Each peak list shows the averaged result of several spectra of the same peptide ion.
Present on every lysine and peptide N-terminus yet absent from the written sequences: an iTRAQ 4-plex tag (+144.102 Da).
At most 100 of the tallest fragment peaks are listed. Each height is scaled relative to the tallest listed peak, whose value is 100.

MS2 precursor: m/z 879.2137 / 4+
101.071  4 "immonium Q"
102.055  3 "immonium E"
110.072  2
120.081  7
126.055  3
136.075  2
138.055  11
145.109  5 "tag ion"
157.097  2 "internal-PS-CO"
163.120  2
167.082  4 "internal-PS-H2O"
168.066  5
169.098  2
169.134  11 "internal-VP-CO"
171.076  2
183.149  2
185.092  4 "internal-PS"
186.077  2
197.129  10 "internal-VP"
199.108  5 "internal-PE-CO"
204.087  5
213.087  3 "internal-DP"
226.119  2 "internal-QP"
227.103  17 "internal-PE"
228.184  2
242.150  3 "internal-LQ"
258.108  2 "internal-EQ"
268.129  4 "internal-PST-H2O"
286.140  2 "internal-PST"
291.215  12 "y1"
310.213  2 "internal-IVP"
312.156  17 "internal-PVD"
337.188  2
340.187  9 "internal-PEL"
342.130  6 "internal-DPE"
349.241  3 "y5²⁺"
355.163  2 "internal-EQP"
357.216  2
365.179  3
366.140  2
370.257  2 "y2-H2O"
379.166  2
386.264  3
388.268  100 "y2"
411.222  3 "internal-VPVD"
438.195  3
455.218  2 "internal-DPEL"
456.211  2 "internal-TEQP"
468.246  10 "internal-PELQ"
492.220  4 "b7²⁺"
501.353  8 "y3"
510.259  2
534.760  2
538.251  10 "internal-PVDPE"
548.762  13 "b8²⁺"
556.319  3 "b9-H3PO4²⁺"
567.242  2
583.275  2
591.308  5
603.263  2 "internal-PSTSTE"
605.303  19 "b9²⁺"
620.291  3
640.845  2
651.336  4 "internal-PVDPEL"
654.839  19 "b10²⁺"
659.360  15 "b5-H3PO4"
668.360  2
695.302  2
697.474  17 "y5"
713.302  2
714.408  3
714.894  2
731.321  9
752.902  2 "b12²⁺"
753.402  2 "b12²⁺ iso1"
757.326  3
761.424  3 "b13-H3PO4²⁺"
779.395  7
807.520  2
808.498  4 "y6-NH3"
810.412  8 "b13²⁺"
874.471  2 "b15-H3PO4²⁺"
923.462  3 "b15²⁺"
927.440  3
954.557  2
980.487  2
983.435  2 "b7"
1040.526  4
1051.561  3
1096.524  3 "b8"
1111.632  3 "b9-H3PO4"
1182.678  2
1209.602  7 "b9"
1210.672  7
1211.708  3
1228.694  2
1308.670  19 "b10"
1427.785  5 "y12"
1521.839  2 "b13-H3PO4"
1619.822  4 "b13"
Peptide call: SSTRT(ph)PELIVPVDPELQPSTSTEQPVIPK
Reliability: 45%
Close rivals: SS(ph)TRTPELIVPVDPELQPSTSTEQPVIPK 25%; S(ph)STRTPELIVPVDPELQPSTSTEQPVIPK 15%; SST(ph)RTPELIVPVDPELQPSTSTEQPVIPK 10%
Protein: Mediator of DNA damage checkpoint protein 1 (Mdc1, Q5PSV9)

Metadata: Origin (species): Mus musculus. Fragmented by HCD.